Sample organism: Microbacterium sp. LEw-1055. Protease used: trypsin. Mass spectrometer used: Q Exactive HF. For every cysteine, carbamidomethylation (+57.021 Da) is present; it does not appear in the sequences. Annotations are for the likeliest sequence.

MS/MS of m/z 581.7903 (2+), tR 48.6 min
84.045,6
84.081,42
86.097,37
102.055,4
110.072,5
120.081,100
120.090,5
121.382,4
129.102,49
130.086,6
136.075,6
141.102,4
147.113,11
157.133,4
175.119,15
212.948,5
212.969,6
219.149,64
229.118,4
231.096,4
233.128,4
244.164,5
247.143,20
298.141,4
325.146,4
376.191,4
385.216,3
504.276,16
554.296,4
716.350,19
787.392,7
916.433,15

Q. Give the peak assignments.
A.
- y(1), 175.119
- y(4), 504.276
- y(6), 716.350
- y(7), 787.392
- y(8), 916.433
- b(2), 247.143
- a(2), 219.149
- int(VE), 229.118
- int(EAP), 298.141
- imm(E-H2O), 84.045
- imm(L/I), 86.097
- imm(E), 102.055
- imm(F), 120.081

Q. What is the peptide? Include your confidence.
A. FVEAPDESLR
Conf.: almost certain